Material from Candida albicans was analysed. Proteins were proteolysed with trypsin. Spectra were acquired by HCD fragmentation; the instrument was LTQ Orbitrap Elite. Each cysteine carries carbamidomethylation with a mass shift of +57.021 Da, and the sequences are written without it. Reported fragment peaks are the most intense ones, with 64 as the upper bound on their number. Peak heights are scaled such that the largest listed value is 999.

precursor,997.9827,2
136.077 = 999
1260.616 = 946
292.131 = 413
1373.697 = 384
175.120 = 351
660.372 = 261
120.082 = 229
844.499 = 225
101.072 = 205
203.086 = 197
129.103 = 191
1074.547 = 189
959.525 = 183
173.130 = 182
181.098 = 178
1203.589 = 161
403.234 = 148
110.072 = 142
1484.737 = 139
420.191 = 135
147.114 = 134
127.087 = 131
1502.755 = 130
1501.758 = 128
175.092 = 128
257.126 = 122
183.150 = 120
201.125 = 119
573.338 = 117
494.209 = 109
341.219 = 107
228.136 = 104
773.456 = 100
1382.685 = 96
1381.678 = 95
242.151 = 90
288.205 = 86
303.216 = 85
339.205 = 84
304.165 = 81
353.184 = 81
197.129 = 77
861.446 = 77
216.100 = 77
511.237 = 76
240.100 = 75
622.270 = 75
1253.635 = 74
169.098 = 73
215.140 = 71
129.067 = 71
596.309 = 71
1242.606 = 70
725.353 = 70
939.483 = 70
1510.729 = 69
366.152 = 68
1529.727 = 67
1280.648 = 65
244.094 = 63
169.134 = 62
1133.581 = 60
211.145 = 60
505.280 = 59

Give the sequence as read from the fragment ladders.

The precursor ion (m/z 997.9827, charge 2+) has a neutral mass of 1993.951 Da.

Start at 19.018 (water plus a proton) and follow the y series from the C-terminus:
y1 175.120: +156.102 = R
y2 304.165: +129.045 = E
y3 403.234: +99.069 = V
y5 573.338: +170.104 = tentatively A + V, or G + L/I, order unknown
y6 660.372: +87.034 = S
y7 773.456: +113.084 = L/I
y8 844.499: +71.043 = A
y9 959.525: +115.026 = D
y10 1074.547: +115.022 = D
y11 1203.589: +129.042 = E
y12 1260.616: +57.027 = G
y13 1373.697: +113.081 = L/I
y14 1501.758: +128.061 = Q
Taking the last y ion from MH+ leaves 493.20 = a gap, left open

Take a proton (1.007) as the start and read the b series from the N-terminus:
b2 203.086: +202.079 = tentatively A + M, or D + S, or T + T, order unknown
b3 366.152: +163.066 = Y
b4 494.209: +128.057 = Q
b5 622.270: +128.061 = Q

From these steps alone: [gap 202.079]YQQLGEDDALS[gap 170.104]VER. Any L could be I.

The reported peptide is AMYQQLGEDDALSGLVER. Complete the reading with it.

AM accounts for the 202.079 gap (calc. 202.078).
GL accounts for the 170.104 gap (calc. 170.106).
Its calculated mass is 1993.942 Da, and the precursor gives 1993.951.

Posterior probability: 99%
Matched peaks: {"immonium Q": 101.072, "immonium Y": 136.077, "a2": 175.092, "y1": 175.120, "b2": 203.086, "internal QL": 242.151, "internal QQ": 257.126, "internal YQ": 292.131, "y2": 304.165, "b3": 366.152, "y3": 403.234, "internal YQQ": 420.191, "b4": 494.209, "y5": 573.338, "b5": 622.270, "y6": 660.372, "y7": 773.456, "y8": 844.499, "y9": 959.525, "y10": 1074.547, "y11": 1203.589, "y12-18": 1242.606, "y12": 1260.616, "y13": 1373.697, "y14-17": 1484.737, "y14": 1501.758, "y14 isotope": 1502.755}
Apparently also in the isolation window: TVAPLQESNITLESSFQK [z=2] - y1 147.114, b2 201.125, y5 596.309, y6 725.353, y8 939.483, y12 1382.685